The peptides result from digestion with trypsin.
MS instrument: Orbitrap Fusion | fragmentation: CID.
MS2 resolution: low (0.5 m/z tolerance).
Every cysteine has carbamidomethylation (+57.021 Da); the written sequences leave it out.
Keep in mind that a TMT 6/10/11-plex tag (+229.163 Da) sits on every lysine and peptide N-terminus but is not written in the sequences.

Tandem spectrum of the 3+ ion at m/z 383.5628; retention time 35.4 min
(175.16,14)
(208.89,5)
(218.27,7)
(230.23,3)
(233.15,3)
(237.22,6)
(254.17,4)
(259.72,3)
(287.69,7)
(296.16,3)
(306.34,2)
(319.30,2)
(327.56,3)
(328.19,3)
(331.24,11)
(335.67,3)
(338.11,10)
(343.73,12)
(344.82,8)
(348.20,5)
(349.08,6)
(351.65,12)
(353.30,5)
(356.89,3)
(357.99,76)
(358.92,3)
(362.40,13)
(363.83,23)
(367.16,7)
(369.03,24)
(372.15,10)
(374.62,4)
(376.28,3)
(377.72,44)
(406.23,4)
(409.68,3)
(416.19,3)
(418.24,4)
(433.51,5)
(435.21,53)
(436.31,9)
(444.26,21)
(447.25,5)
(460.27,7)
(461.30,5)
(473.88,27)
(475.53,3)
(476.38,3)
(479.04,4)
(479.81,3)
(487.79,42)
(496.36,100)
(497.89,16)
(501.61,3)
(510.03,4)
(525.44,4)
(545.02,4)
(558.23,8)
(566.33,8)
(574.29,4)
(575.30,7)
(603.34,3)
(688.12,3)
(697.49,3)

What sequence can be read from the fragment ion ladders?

A neutral mass of 1147.667 Da follows from the precursor at m/z 383.5628 with charge 3+.

In the y series, reading runs from the C-terminus and begins at water plus a proton (19.018):
y1 175.16: +156.14 = R
y2 338.11: +162.95 = Y
y3 435.21: +97.10 = P
Intact peptide (MH+) less the final y ion: 713.46 = residues not identified by this step

Take a proton (1.007) as the start and read the b series from the N-terminus:
b1 331.24: +330.23 = T with the terminal +229.16
b2 444.26: +113.02 = L/I
b3 558.23: +113.97 = N

Joining the ladders at b 558.23 and y 435.21: 156.24 = R

TINRPYR matches; calculated mass 1147.666 Da. The ladders do not distinguish L from I.

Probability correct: 0.99
Annotated peaks: 175.16: y1 | 296.16: y4^2 | 331.24: b1 | 338.11: y2 | 357.99: b4^2 | 377.72: prec-18^3 | 406.23: b5^2 | 409.68: y6^2 | 435.21: y3 | 436.31: y3 iso1 | 444.26: b2 | 487.79: b6^2 | 558.23: b3